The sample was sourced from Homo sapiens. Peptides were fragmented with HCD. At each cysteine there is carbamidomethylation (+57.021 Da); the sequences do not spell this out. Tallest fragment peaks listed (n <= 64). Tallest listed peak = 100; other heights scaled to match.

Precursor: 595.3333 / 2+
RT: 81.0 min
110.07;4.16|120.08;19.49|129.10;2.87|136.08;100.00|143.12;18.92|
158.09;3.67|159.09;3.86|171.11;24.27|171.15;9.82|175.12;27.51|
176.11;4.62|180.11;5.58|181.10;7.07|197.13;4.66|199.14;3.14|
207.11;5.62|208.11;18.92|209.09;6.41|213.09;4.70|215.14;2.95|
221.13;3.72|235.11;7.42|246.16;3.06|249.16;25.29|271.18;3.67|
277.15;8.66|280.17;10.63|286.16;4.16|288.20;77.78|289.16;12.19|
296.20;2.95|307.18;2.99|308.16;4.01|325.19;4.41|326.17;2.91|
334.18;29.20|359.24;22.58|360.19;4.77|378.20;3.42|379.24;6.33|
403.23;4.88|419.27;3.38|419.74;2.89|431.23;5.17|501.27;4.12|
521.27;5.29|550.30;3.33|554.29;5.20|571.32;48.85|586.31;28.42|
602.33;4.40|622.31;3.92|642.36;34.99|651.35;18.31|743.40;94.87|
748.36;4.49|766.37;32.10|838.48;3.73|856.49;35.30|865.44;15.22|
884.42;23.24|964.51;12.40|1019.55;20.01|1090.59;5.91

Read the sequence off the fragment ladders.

The 2+ precursor ion, m/z 595.3333, has neutral mass 1188.652 Da.

The y series goes from the C-terminus, and its starting value is water plus a proton (19.018):
y1 175.12: +156.10 = R
y2 246.16: +71.04 = A
y3 359.24: +113.08 = L/I
y5 571.32: +212.08 = tentatively D + P, order unknown
y6 642.36: +71.04 = A
y7 743.40: +101.04 = T
y8 856.49: +113.09 = L/I
y9 1019.55: +163.06 = Y
y10 1090.59: +71.04 = A
What is left from the last y ion to MH+: 99.07 = V

b ladder, starting at 1.007 for a proton, read from the N-terminus:
b2 171.11: +170.10 = tentatively A + V, or G + L/I, order unknown
b3 334.18: +163.07 = Y

So far the sequence reads VAYLTA<212.08>LAR, with masses in place of the unread parts. Read L as L or I.

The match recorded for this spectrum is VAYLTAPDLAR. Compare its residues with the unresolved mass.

The gap of 212.08 is PD, calculated 212.080.
The whole peptide comes to 1188.650 Da, against 1188.652 measured.

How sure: almost certain, 99%
Annotated peaks: 136.08 -> immonium Y | 143.12 -> a2 | 158.09 -> y1-NH3 | 171.11 -> b2 | 175.12 -> y1 | 197.13 -> int. LT-H2O | 207.11 -> int. AY-CO | 213.09 -> int. PD | 215.14 -> int. LT | 235.11 -> int. AY | 246.16 -> y2 | 249.16 -> int. YL-CO | 277.15 -> int. YL | 286.16 -> y5^2 | 326.17 -> int. PDL | 334.18 -> b3 | 359.24 -> y3 | 360.19 -> int. YLT-H2O | 378.20 -> int. YLT | 419.74 -> y8-H2O^2 | 501.27 -> y9-H2O^2 | 554.29 -> y5-NH3 | 571.32 -> y5 | 642.36 -> y6 | 743.40 -> y7 | 838.48 -> y8-H2O | 856.49 -> y8 | 1019.55 -> y9 | 1090.59 -> y10